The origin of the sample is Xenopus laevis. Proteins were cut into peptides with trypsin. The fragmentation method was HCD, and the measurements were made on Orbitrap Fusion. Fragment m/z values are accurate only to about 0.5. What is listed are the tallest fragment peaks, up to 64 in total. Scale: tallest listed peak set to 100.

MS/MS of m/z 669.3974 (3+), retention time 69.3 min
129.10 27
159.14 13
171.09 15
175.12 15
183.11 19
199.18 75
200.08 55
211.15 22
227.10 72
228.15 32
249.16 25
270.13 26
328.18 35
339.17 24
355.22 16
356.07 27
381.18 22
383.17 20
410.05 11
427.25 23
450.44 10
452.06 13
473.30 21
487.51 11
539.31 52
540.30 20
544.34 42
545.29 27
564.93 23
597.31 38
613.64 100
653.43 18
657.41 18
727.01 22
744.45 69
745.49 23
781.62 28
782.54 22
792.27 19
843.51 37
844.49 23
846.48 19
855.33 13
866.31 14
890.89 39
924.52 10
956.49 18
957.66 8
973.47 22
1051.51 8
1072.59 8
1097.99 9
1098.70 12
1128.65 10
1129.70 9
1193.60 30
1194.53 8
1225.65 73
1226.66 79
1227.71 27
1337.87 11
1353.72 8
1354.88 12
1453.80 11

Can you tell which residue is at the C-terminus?
Lysine, symbol K.

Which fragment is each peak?
y4 = 473.30, y5 +A = 544.34, y6 +I = 657.41, y7 +S = 744.45, y8 +V = 843.51, y9 +I = 956.49, y11 +GD = 1128.65, y11(2+) = 564.93, y12 +P = 1225.65, y12(2+) = 613.64, y13 +Q = 1353.72, y13(3+) = 452.06, y14(2+) +V = 727.01, y16(2+) +QQ = 855.33, y17(2+) +A = 890.89, b2 +LL = 227.10, b6 = 653.43, y1-18 = 129.10, a2 = 199.18, a3 = 270.13, y7 iso1 = 745.49, y8 iso1 = 844.49, y9 iso1 = 957.66

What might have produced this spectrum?
LLAQQVQPGDIVSIAGLRK (prob. 99%)